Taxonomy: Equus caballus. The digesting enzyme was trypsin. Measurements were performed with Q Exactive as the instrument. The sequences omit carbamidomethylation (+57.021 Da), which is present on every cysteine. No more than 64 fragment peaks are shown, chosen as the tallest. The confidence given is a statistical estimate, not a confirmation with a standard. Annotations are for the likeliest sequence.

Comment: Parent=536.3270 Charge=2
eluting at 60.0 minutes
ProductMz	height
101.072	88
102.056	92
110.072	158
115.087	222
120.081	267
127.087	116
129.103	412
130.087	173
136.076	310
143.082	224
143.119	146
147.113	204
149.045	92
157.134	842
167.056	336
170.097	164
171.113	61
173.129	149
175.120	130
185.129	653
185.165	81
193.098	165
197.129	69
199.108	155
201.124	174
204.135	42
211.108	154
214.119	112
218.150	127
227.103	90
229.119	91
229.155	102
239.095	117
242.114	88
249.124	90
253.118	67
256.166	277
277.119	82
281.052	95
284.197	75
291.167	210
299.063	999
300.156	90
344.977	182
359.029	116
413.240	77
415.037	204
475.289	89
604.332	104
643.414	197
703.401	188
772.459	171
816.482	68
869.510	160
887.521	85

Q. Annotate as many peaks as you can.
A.
157.134,a2
185.129,b2
129.103,y1-H2O
256.166,b3
291.167,y3
147.113,y1
703.401,y7
130.087,y1-NH3
869.510,y9-H2O
604.332,y6
102.056,imm E
300.156,internal VEA
475.289,y5
887.521,y9
413.240,internal AIVE
284.197,internal AIV
816.482,y8
204.135,y2

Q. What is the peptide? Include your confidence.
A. ALAIVEALSGK
Confidence in the match: 99%

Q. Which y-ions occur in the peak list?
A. y1, y2, y3, y5, y6, y7, y8 and y9.

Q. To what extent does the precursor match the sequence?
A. From the calculated m/z, 536.3241, an error of +5.5 ppm follows.

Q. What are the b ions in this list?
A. b2 and b3.